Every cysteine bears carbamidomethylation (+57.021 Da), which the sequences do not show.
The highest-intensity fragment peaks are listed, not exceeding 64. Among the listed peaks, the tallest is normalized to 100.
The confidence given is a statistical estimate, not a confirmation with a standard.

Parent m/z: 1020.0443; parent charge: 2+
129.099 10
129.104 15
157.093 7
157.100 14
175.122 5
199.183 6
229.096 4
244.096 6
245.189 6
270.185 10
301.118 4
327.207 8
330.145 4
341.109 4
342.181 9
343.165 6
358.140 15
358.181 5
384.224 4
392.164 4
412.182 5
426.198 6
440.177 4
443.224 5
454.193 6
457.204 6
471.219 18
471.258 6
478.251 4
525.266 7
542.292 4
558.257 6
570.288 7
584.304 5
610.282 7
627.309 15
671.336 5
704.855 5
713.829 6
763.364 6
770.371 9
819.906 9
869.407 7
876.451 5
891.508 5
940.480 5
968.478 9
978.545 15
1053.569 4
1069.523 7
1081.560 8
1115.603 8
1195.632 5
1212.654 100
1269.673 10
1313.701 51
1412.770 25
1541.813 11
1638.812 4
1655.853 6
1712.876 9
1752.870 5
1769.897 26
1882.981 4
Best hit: (+43.01)-IIGGNEVTPHSRPYMVLL (prob. 0.99)
Monoisotopic mass: 2038.0670 Da; From protein: Granzyme A (GZMA, P12544); Taxon: Homo sapiens; Neutral mass: 2038.074 Da
Matched peaks:
129.099 10 n/a
129.104 15 a1+
157.093 7 n/a
157.100 14 b1+
175.122 5 n/a
199.183 6 n/a
229.096 4 n/a
244.096 6 n/a
245.189 6 n/a
270.185 10 n/a
301.118 4 n/a
327.207 8 n/a
330.145 4 n/a
341.109 4 n/a
342.181 9 n/a
343.165 6 n/a
358.140 15 n/a
358.181 5 n/a
384.224 4 b4+
392.164 4 int PYM
412.182 5 n/a
426.198 6 n/a
440.177 4 n/a
443.224 5 n/a
454.193 6 n/a
457.204 6 n/a
471.219 18 n/a
471.258 6 n/a
478.251 4 int PHSR
525.266 7 n/a
542.292 4 n/a
558.257 6 n/a
570.288 7 n/a
584.304 5 n/a
610.282 7 b6-NH3+
627.309 15 b6+
671.336 5 n/a
704.855 5 n/a
713.829 6 n/a
763.364 6 n/a
770.371 9 n/a
819.906 9 n/a
869.407 7 n/a
876.451 5 y16-H2O++
891.508 5 y7+
940.480 5 n/a
968.478 9 n/a
978.545 15 y8+
1053.569 4 n/a
1069.523 7 n/a
1081.560 8 n/a
1115.603 8 y9+
1195.632 5 y10-NH3+
1212.654 100 y10+
1269.673 10 n/a
1313.701 51 y11+
1412.770 25 y12+
1541.813 11 y13+
1638.812 4 n/a
1655.853 6 y14+
1712.876 9 y15+
1752.870 5 y16-NH3+
1769.897 26 y16+
1882.981 4 y17+

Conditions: The material is from Homo sapiens. Experimental condition: clinical group: histologically normal; time: adult; material: natural killer cells; extract: basic reversed-phase peptide fractionation; method: basic reversed-phase fractionation, LTQ Orbitrap Elite; fraction: 25. The fragmentation method was HCD.